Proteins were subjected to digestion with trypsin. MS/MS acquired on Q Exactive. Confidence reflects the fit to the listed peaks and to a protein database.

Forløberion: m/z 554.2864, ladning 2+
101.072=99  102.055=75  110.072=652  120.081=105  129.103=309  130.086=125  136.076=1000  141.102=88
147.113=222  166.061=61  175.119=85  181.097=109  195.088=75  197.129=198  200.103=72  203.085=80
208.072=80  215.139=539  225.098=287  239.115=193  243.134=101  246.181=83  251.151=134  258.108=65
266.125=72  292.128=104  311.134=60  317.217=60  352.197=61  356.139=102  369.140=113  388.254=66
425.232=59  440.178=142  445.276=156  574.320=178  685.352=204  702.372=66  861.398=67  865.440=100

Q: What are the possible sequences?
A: ELYQEGAAVK - 99%

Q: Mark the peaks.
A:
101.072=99 [imm(Q)]  102.055=75 [a1]  110.072=652 [?]  120.081=105 [?]  129.103=309 [y1-18]  130.086=125 [y1-17]  136.076=1000 [imm(Y)]  141.102=88 [?]
147.113=222 [y1]  166.061=61 [?]  175.119=85 [?]  181.097=109 [?]  195.088=75 [?]  197.129=198 [?]  200.103=72 [int GAA]  203.085=80 [?]
208.072=80 [?]  215.139=539 [a2]  225.098=287 [?]  239.115=193 [?]  243.134=101 [b2]  246.181=83 [y2]  251.151=134 [?]  258.108=65 [int QE]
266.125=72 [?]  292.128=104 [int YQ]  311.134=60 [?]  317.217=60 [y3]  352.197=61 [?]  356.139=102 [?]  369.140=113 [?]  388.254=66 [y4]
425.232=59 [?]  440.178=142 [?]  445.276=156 [y5]  574.320=178 [y6]  685.352=204 [y7-17]  702.372=66 [y7]  861.398=67 [?]  865.440=100 [y8]

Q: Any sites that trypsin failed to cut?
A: Count: 0.

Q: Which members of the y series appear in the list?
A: y1, y2, y3, y4, y5, y6, y7 and y8.